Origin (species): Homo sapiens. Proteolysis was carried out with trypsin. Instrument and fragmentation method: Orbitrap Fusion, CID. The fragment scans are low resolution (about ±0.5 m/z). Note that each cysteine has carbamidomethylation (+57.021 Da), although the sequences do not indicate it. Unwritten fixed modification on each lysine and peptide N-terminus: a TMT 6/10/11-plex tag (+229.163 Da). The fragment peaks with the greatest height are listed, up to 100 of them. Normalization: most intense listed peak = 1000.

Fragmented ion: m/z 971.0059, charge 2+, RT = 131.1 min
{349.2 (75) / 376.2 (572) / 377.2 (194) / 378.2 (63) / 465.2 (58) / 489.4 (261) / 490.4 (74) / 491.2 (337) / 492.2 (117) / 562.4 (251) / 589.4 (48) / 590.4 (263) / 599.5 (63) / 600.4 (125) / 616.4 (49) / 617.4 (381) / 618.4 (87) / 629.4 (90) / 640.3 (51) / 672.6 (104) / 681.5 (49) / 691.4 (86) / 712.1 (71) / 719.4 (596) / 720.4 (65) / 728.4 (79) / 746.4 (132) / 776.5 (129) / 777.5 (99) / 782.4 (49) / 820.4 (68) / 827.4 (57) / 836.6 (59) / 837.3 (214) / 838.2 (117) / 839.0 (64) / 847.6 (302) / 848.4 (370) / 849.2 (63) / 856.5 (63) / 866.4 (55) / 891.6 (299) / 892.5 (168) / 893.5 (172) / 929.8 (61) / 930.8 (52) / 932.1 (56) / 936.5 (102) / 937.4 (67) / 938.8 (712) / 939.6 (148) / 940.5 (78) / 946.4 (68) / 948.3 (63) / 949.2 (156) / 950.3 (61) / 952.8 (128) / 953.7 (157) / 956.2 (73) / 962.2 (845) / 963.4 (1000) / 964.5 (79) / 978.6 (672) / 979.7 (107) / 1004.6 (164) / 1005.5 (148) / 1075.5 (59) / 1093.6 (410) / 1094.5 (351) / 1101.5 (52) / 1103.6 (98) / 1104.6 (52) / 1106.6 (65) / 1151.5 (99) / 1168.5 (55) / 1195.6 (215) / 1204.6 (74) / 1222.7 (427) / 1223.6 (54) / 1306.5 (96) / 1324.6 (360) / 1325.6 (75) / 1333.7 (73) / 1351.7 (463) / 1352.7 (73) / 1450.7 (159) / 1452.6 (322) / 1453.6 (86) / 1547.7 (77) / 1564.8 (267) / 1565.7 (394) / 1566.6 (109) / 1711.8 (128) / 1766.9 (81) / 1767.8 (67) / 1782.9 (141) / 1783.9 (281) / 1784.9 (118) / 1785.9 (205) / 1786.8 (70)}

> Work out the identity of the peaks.
963.4 → b6+
962.2 → prec-H2O++
978.6 → y6+
719.4 → b4+
376.2 → y1+
1351.7 → y9+
1222.7 → y8+
1093.6 → y7+
1565.7 → b11+
617.4 → y3+
848.4 → b5+
1324.6 → b9+
491.2 → b2+
1452.6 → b10+
847.6 → y5+
1564.8 → y11+
590.4 → b3+
489.4 → y2+
562.4 → a3+
1195.6 → b8+
377.2 → b1+
1450.7 → y10+
746.4 → y4+
600.4 → y3-NH3+
492.2 → b2+ isotope
1566.6 → b11+ isotope
979.7 → y6+ isotope
1306.5 → b9-H2O+
618.4 → y3+ isotope
1453.6 → b10+ isotope
691.4 → a4+
964.5 → b6+ isotope
728.4 → y4-H2O+
349.2 → a1+
1325.6 → b9+ isotope
1204.6 → y8-H2O+
490.4 → y2+ isotope
1333.7 → y9-H2O+
1352.7 → y9+ isotope
946.4 → b6-NH3+
820.4 → a5+
720.4 → b4+ isotope
378.2 → b1+ isotope
599.5 → y3-H2O+
1075.5 → y7-H2O+
1223.6 → y8+ isotope

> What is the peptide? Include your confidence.
FNVEEDMTEQIK, very high, 99%

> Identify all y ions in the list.
y1, y2, y3, y4, y5, y6, y7, y8, y9, y10 and y11.

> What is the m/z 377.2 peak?
m/z 377.2 is b1+: the first residue (F), charge 1+.

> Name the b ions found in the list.
b1, b2, b3, b4, b5, b6, b8, b9, b10 and b11.

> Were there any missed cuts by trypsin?
None.